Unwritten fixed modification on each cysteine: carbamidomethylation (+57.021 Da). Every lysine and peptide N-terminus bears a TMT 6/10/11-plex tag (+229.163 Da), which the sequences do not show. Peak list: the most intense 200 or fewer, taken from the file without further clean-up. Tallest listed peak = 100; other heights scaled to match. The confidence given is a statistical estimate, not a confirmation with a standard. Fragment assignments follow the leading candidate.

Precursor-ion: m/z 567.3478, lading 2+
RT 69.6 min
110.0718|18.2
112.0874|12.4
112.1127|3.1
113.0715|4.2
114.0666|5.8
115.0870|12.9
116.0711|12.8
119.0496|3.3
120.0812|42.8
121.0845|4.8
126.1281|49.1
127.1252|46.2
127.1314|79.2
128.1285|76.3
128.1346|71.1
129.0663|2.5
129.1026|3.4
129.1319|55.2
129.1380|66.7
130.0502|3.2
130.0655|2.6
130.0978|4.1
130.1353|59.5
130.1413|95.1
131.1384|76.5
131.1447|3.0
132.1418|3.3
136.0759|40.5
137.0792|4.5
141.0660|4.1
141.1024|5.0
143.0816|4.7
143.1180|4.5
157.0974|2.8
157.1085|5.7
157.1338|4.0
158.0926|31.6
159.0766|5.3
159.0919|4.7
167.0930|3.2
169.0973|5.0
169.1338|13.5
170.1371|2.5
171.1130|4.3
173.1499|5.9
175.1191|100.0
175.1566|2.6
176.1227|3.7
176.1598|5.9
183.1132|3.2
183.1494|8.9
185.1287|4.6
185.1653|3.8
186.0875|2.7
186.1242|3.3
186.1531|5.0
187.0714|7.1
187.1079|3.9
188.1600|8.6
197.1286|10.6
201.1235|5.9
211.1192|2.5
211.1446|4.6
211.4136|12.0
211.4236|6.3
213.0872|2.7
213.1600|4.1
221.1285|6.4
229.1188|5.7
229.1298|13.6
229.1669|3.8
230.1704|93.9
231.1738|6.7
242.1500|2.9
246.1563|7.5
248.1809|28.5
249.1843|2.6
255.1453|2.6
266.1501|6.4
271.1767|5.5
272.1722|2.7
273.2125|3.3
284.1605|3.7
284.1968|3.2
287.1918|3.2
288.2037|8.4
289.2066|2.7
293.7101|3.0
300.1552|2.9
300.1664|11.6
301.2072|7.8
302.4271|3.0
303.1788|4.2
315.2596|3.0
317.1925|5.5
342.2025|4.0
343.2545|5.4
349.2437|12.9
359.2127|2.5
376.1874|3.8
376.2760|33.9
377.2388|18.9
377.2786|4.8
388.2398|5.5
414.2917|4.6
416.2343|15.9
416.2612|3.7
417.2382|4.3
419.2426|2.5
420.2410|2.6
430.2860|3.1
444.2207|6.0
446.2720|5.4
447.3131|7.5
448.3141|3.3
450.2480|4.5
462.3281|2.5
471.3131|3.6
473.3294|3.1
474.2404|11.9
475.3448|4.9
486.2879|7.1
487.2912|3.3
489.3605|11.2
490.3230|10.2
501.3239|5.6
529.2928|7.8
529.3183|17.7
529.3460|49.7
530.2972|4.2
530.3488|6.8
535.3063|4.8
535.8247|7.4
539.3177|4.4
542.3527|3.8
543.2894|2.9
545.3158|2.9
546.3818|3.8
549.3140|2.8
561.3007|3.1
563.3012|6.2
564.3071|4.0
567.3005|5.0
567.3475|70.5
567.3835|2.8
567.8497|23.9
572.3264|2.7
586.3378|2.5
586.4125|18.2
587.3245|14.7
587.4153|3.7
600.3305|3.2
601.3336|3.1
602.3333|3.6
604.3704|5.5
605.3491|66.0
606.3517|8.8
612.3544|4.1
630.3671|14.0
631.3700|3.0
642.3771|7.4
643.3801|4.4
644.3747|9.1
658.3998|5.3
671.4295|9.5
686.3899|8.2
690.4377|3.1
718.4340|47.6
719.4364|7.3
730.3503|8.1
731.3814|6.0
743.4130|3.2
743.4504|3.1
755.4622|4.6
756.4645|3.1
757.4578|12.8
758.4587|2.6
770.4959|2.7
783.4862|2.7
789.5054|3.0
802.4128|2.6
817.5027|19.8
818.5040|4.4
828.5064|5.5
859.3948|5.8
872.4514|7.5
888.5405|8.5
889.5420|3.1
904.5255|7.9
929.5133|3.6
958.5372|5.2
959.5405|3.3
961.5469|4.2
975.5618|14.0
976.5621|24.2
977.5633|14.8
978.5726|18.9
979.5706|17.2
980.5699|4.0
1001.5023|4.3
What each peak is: {"175.1191": "y1 +R", "246.1563": "y2 +A", "317.1925": "y3 +A", "416.2612": "y4 +V", "529.3460": "y5 +L", "644.3747": "y6 +D", "757.4578": "y7 +L", "377.2388": "b1 +F", "490.3230": "b2 +L", "605.3491": "b3 +D", "718.4340": "b4 +L", "817.5027": "b5 +V", "888.5405": "b6 +A", "157.1085": "y1-H2O", "158.0926": "y1-NH3", "229.1298": "y2-NH3", "300.1664": "y3-NH3", "349.2437": "a1", "462.3281": "a2", "690.4377": "a4", "789.5054": "a5", "567.3475": "precursor++", "242.1500": "internal VAA", "284.1968": "internal LVA", "342.2025": "internal LDL", "112.0874": "R-NH3 immonium", "120.0812": "F immonium", "230.1704": "intact tag", "126.1281": "reporter", "127.1252": "reporter", "127.1314": "reporter", "128.1285": "reporter", "128.1346": "reporter", "129.1319": "reporter", "129.1380": "reporter", "130.1353": "reporter", "130.1413": "reporter", "131.1384": "reporter", "131.1447": "reporter", "121.0845": "F immonium isotope", "132.1418": "reporter isotope", "176.1227": "y1 isotope", "231.1738": "intact tag isotope", "530.3488": "y5 isotope", "567.8497": "precursor++ isotope", "606.3517": "b3 isotope", "719.4364": "b4 isotope", "758.4587": "y7 isotope", "818.5040": "b5 isotope", "889.5420": "b6 isotope"}
Possible identities:
1. FLDLVAAR	very high, 99%
Monoisotopic mass: 1132.6807 Da
Precursor error: +0.3 ppm
Backbone bonds with an ion: 7 of 7
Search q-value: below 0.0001
Another precursor seems to contribute: EDLVGEELPLK/3 at m/z 567.33, with y1 376.2760, b2 474.2404, y2 489.3605, y3 586.4125, b3 587.3245, b4 686.3899, b5 743.4130, b6 872.4514, b7 1001.5023

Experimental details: The sample was obtained from Synechococcus elongatus PCC 7942 = FACHB-805. Experimental condition: strain: PCC 7942. The protease here was trypsin. Instrument used: Q Exactive HF.